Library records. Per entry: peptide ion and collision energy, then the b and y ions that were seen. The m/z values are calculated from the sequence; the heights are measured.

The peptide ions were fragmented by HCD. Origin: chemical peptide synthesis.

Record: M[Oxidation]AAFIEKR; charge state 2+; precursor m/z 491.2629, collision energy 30
- MZ = 175.119; rel = 190; annotation = y(1)
- MZ = 219.080; rel = 710; annotation = b(2)
- MZ = 290.117; rel = 430; annotation = b(3)
- MZ = 303.214; rel = 420; annotation = y(2)
- MZ = 346.708; rel = 100; annotation = y(5)²⁺
- MZ = 382.227; rel = 210; annotation = y(6)²⁺
- MZ = 417.745; rel = 100; annotation = y(7)²⁺
- MZ = 432.257; rel = 260; annotation = y(3)
- MZ = 437.185; rel = 100; annotation = b(4)
- MZ = 545.341; rel = 420; annotation = y(4)
- MZ = 692.409; rel = 1000; annotation = y(5)
- MZ = 763.446; rel = 870; annotation = y(6)
- MZ = 834.483; rel = 290; annotation = y(7)

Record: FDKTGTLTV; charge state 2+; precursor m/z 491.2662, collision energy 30
- MZ = 118.086; rel = 530; annotation = y(1)
- MZ = 219.134; rel = 1000; annotation = y(2)
- MZ = 263.103; rel = 140; annotation = b(2)
- MZ = 325.661; rel = 10; annotation = b(6)²⁺
- MZ = 332.218; rel = 20; annotation = y(3)
- MZ = 382.203; rel = 30; annotation = b(7)²⁺
- MZ = 391.198; rel = 80; annotation = b(3)
- MZ = 432.727; rel = 130; annotation = b(8)²⁺
- MZ = 492.245; rel = 70; annotation = b(4)
- MZ = 549.267; rel = 30; annotation = b(5)
- MZ = 591.335; rel = 10; annotation = y(6)
- MZ = 650.314; rel = 170; annotation = b(6)
- MZ = 719.430; rel = 200; annotation = y(7)
- MZ = 763.398; rel = 420; annotation = b(7)
- MZ = 834.457; rel = 150; annotation = y(8)
- MZ = 864.446; rel = 130; annotation = b(8)

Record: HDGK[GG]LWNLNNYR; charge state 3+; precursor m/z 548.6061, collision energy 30
- MZ = 175.119; rel = 120; annotation = y(1)
- MZ = 253.093; rel = 220; annotation = b(2)
- MZ = 276.630; rel = 40; annotation = b(4)²⁺
- MZ = 333.172; rel = 50; annotation = b(5)²⁺
- MZ = 338.182; rel = 80; annotation = y(2)
- MZ = 340.180; rel = 50; annotation = y(5)²⁺
- MZ = 397.201; rel = 30; annotation = y(6)²⁺
- MZ = 426.212; rel = 250; annotation = b(6)²⁺
- MZ = 452.225; rel = 230; annotation = y(3)
- MZ = 483.233; rel = 140; annotation = b(7)²⁺
- MZ = 490.241; rel = 50; annotation = y(7)²⁺
- MZ = 539.775; rel = 140; annotation = b(8)²⁺
- MZ = 552.253; rel = 140; annotation = b(4)
- MZ = 566.268; rel = 1000; annotation = y(4)
- MZ = 665.337; rel = 330; annotation = b(5)
- MZ = 679.352; rel = 840; annotation = y(5)
- MZ = 696.363; rel = 20; annotation = y(10)²⁺
- MZ = 793.395; rel = 880; annotation = y(6)
- MZ = 851.416; rel = 140; annotation = b(6)
- MZ = 965.459; rel = 70; annotation = b(7)
- MZ = 979.474; rel = 280; annotation = y(7)
- MZ = 1092.558; rel = 50; annotation = y(8)

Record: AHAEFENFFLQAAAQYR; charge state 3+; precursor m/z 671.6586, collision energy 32
- MZ = 175.119; rel = 170; annotation = y(1)
- MZ = 209.103; rel = 100; annotation = b(2)
- MZ = 280.140; rel = 30; annotation = b(3)
- MZ = 338.182; rel = 110; annotation = y(2)
- MZ = 400.172; rel = 50; annotation = b(7)²⁺
- MZ = 409.183; rel = 100; annotation = b(4)
- MZ = 466.241; rel = 150; annotation = y(3)
- MZ = 473.706; rel = 150; annotation = b(8)²⁺
- MZ = 537.278; rel = 430; annotation = y(4)
- MZ = 547.241; rel = 50; annotation = b(9)²⁺
- MZ = 556.251; rel = 100; annotation = b(5)
- MZ = 603.783; rel = 30; annotation = b(10)²⁺
- MZ = 608.315; rel = 770; annotation = y(5)
- MZ = 679.352; rel = 990; annotation = y(6)
- MZ = 685.294; rel = 130; annotation = b(6)
- MZ = 703.330; rel = 40; annotation = b(12)²⁺
- MZ = 799.337; rel = 650; annotation = b(7)
- MZ = 807.411; rel = 950; annotation = y(7)
- MZ = 920.495; rel = 540; annotation = y(8)
- MZ = 946.405; rel = 1000; annotation = b(8)
- MZ = 1067.563; rel = 140; annotation = y(9)
- MZ = 1093.474; rel = 480; annotation = b(9)
- MZ = 1206.558; rel = 130; annotation = b(10)

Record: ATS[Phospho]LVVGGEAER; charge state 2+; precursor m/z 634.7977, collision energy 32
- MZ = 173.092; rel = 40; annotation = b(2)
- MZ = 175.119; rel = 60; annotation = y(1)
- MZ = 304.162; rel = 10; annotation = y(2)
- MZ = 340.090; rel = 50; annotation = b(3)
- MZ = 375.199; rel = 50; annotation = y(3)
- MZ = 453.174; rel = 10; annotation = b(4)
- MZ = 504.241; rel = 10; annotation = y(4)
- MZ = 552.243; rel = 40; annotation = b(5)
- MZ = 561.263; rel = 100; annotation = y(5)
- MZ = 618.284; rel = 700; annotation = y(6)
- MZ = 717.353; rel = 1000; annotation = y(7)
- MZ = 816.421; rel = 370; annotation = y(8)
- MZ = 929.505; rel = 60; annotation = y(9)
- MZ = 1096.503; rel = 20; annotation = y(10)

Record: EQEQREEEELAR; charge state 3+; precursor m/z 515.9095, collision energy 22
- MZ = 175.119; rel = 40; annotation = y(1)
- MZ = 180.124; rel = 10; annotation = y(3)²⁺
- MZ = 244.645; rel = 20; annotation = y(4)²⁺
- MZ = 246.156; rel = 110; annotation = y(2)
- MZ = 258.108; rel = 90; annotation = b(2)
- MZ = 309.166; rel = 30; annotation = y(5)²⁺
- MZ = 359.240; rel = 190; annotation = y(3)
- MZ = 373.688; rel = 10; annotation = y(6)²⁺
- MZ = 465.202; rel = 10; annotation = b(7)²⁺
- MZ = 488.283; rel = 310; annotation = y(4)
- MZ = 516.259; rel = 1000; annotation = y(8)²⁺
- MZ = 529.723; rel = 10; annotation = b(8)²⁺
- MZ = 580.289; rel = 410; annotation = y(9)²⁺
- MZ = 617.325; rel = 320; annotation = y(5)
- MZ = 644.810; rel = 790; annotation = y(10)²⁺
- MZ = 708.839; rel = 30; annotation = y(11)²⁺
- MZ = 746.368; rel = 80; annotation = y(6)
- MZ = 875.411; rel = 30; annotation = y(7)

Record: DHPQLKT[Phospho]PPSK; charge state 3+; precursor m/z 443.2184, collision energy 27
- MZ = 147.113; rel = 120; annotation = y(1)
- MZ = 214.629; rel = 110; annotation = y(4)²⁺
- MZ = 234.145; rel = 30; annotation = y(2)
- MZ = 253.093; rel = 1000; annotation = b(2)
- MZ = 331.198; rel = 100; annotation = y(3)
- MZ = 360.195; rel = 40; annotation = b(6)²⁺
- MZ = 369.183; rel = 30; annotation = y(6)²⁺
- MZ = 428.250; rel = 800; annotation = y(4)
- MZ = 450.702; rel = 60; annotation = b(7)²⁺
- MZ = 478.204; rel = 120; annotation = b(4)
- MZ = 538.281; rel = 880; annotation = y(9)²⁺
- MZ = 591.289; rel = 200; annotation = b(5)
- MZ = 719.383; rel = 160; annotation = b(6)
- MZ = 737.359; rel = 70; annotation = y(6)
- MZ = 850.443; rel = 140; annotation = y(7)

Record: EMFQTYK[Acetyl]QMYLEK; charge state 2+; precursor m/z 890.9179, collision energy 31
- MZ = 147.113; rel = 290; annotation = y(1)
- MZ = 261.090; rel = 760; annotation = b(2)
- MZ = 276.155; rel = 170; annotation = y(2)
- MZ = 389.239; rel = 450; annotation = y(3)
- MZ = 406.205; rel = 40; annotation = y(6)²⁺
- MZ = 408.159; rel = 120; annotation = b(3)
- MZ = 491.257; rel = 20; annotation = y(7)²⁺
- MZ = 552.303; rel = 670; annotation = y(4)
- MZ = 572.789; rel = 50; annotation = y(8)²⁺
- MZ = 637.265; rel = 50; annotation = b(5)
- MZ = 683.343; rel = 520; annotation = y(5)
- MZ = 800.328; rel = 20; annotation = b(6)
- MZ = 811.402; rel = 530; annotation = y(6)
- MZ = 981.507; rel = 750; annotation = y(7)
- MZ = 1098.492; rel = 40; annotation = b(8)
- MZ = 1144.571; rel = 740; annotation = y(8)
- MZ = 1229.533; rel = 40; annotation = b(9)
- MZ = 1245.618; rel = 1000; annotation = y(9)
- MZ = 1373.677; rel = 210; annotation = y(10)
- MZ = 1520.745; rel = 120; annotation = y(11)

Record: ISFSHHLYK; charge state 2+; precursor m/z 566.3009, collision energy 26
- MZ = 147.113; rel = 210; annotation = y(1)
- MZ = 201.123; rel = 220; annotation = b(2)
- MZ = 310.176; rel = 260; annotation = y(2)
- MZ = 348.192; rel = 10; annotation = b(3)
- MZ = 349.193; rel = 30; annotation = y(5)²⁺
- MZ = 392.709; rel = 50; annotation = y(6)²⁺
- MZ = 411.716; rel = 40; annotation = b(7)²⁺
- MZ = 423.260; rel = 90; annotation = y(3)
- MZ = 435.224; rel = 20; annotation = b(4)
- MZ = 466.243; rel = 550; annotation = y(7)²⁺
- MZ = 493.248; rel = 60; annotation = b(8)²⁺
- MZ = 509.759; rel = 1000; annotation = y(8)²⁺
- MZ = 560.319; rel = 210; annotation = y(4)
- MZ = 572.283; rel = 60; annotation = b(5)
- MZ = 697.378; rel = 140; annotation = y(5)
- MZ = 709.342; rel = 150; annotation = b(6)
- MZ = 784.410; rel = 290; annotation = y(6)
- MZ = 822.426; rel = 190; annotation = b(7)
- MZ = 931.478; rel = 360; annotation = y(7)
- MZ = 985.489; rel = 180; annotation = b(8)
- MZ = 1018.510; rel = 330; annotation = y(8)

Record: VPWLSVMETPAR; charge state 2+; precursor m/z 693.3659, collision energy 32
- MZ = 175.119; rel = 50; annotation = y(1)
- MZ = 197.128; rel = 200; annotation = b(2)
- MZ = 343.209; rel = 80; annotation = y(3)
- MZ = 383.208; rel = 190; annotation = b(3)
- MZ = 444.257; rel = 170; annotation = y(4)
- MZ = 496.292; rel = 100; annotation = b(4)
- MZ = 573.299; rel = 120; annotation = y(5)
- MZ = 583.324; rel = 40; annotation = b(5)
- MZ = 595.305; rel = 10; annotation = y(10)²⁺
- MZ = 643.832; rel = 280; annotation = y(11)²⁺
- MZ = 704.340; rel = 350; annotation = y(6)
- MZ = 803.408; rel = 250; annotation = y(7)
- MZ = 890.440; rel = 1000; annotation = y(8)
- MZ = 1003.524; rel = 660; annotation = y(9)
- MZ = 1189.603; rel = 410; annotation = y(10)
- MZ = 1286.656; rel = 50; annotation = y(11)